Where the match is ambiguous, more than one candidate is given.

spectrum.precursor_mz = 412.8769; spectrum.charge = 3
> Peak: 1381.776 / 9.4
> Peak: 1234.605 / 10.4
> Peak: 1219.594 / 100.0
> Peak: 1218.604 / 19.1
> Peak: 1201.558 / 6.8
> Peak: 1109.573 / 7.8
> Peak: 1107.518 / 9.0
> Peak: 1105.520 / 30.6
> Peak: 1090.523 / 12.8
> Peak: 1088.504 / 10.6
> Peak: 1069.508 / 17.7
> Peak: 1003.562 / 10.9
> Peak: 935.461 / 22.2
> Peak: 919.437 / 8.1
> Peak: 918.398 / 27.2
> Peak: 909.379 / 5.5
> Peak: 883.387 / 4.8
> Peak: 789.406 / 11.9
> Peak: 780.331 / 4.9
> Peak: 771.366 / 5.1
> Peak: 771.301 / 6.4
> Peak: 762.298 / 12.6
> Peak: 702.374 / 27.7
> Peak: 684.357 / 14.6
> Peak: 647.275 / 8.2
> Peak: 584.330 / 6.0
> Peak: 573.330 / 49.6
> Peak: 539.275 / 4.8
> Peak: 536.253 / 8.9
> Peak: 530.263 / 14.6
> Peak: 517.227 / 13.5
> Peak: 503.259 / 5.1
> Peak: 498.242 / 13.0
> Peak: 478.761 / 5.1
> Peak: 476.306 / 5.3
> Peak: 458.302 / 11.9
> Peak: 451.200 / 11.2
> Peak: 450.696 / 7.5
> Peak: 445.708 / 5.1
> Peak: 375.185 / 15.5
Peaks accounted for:
y4: 458.302
y5: 573.330
b5-NH3: 647.275
y6-H2O: 684.357
y6: 702.374
b6-NH3: 762.298
y7: 789.406
b7-NH3: 918.398
b9-NH3: 1088.504
b9: 1105.520
Matches:
1. QRYSEDRIGL (very strong)
Mods: none; Molecular formula: C52H85N17O18; Calculated monoisotopic mass: 1235.6258 Da; Share of listed intensity explained: 35%; Protein: SUN domain-containing protein 2 (SUN2, Q9UH99); Position in protein: 537-546; Organism: Homo sapiens; Neutral mass: 1235.609 Da

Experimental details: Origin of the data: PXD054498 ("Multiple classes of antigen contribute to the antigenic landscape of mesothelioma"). The analysed material came from Homo sapiens. Conditions of this sample: material: pleural effusion cells; clinical group: epithelioid malignant pleural mesothelioma; extract: HLA class I peptides (W6/32 immunoprecipitation). There was no protease digestion in this experiment. Measurements were performed with Bruker Daltonics timsTOF series as the instrument.